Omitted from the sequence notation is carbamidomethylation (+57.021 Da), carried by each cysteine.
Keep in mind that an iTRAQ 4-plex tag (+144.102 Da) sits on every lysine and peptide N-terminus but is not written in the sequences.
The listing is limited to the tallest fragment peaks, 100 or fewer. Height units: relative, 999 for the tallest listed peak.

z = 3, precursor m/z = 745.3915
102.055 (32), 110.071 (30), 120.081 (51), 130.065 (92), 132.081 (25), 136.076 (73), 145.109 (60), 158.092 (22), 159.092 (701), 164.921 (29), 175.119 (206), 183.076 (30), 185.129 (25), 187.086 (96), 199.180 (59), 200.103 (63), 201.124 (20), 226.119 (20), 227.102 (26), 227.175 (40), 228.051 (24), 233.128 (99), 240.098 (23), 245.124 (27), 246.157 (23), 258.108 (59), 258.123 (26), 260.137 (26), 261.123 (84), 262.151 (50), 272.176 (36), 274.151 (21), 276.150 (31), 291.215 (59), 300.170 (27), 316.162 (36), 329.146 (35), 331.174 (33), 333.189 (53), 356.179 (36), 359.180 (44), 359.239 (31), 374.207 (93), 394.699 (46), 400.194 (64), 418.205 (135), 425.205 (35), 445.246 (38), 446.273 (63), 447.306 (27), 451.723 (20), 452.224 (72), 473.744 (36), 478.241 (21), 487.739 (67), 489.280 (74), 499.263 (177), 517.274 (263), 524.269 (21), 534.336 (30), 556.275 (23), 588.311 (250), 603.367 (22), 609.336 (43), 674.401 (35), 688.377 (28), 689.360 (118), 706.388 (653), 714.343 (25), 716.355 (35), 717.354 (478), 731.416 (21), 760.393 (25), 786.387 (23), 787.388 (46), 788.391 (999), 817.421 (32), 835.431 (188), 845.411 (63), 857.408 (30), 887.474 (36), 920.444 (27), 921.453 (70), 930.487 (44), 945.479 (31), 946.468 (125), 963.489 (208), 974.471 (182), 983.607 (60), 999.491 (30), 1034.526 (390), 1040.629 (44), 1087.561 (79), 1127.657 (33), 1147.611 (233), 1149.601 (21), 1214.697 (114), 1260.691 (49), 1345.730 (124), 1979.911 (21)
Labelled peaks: 788.391 is b7; 159.092 is W immonium; 706.388 is y6; 717.354 is b6; 1034.526 is y9; 517.274 is b4; 588.311 is b5; 1147.611 is y10; 963.489 is y8; 175.119 is y1; 835.431 is y7; 974.471 is b8; 499.263 is b4-H2O; 418.205 is b3; 946.468 is y8-NH3; 689.360 is y6-NH3; 233.128 is internal PY-CO; 374.207 is internal PYL; 261.123 is internal PY; 1087.561 is b9; 489.280 is a4; 136.076 is Y immonium; 400.194 is b3-H2O; 200.103 is internal AQ; 446.273 is y4; 145.109 is intact tag; 199.180 is internal LI-CO; 258.108 is internal QE; 333.189 is y3; 262.151 is y2; 1260.691 is y11; 609.336 is y5; 227.175 is internal LI; 445.246 is internal PYLA; 316.162 is y3-NH3; 272.176 is internal WL-CO; 329.146 is internal AQE; 331.174 is b2; 102.055 is E immonium; 817.421 is y7-H2O; 945.479 is y8-H2O; 688.377 is y6-H2O; 300.170 is internal WL; 245.124 is y2-NH3; 258.123 is internal AW; 227.102 is internal EP; 260.137 is b1; 760.393 is a7; 185.129 is internal IA; 240.098 is internal QE-H2O; 158.092 is y1-NH3
Proposed peptides:
* DASVAEAWLIAQEPYLASR (prob. 0.99)
PTMs: only the fixed ones
Mass error: +1.2 ppm
Share of listed intensity explained: 78%
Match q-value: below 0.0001
From protein: Spectrin beta chain, erythrocytic (Sptb, P15508)
Protein's organism: Mus musculus
Measured neutral mass: 2233.153 Da

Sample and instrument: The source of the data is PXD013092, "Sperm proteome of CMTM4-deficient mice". Source species: Mus musculus. Recorded for this sample: material: sperm; itraq mix: Cmtm4 knockout and wild type. The proteins underwent trypsin digestion. The instrument used was Q Exactive.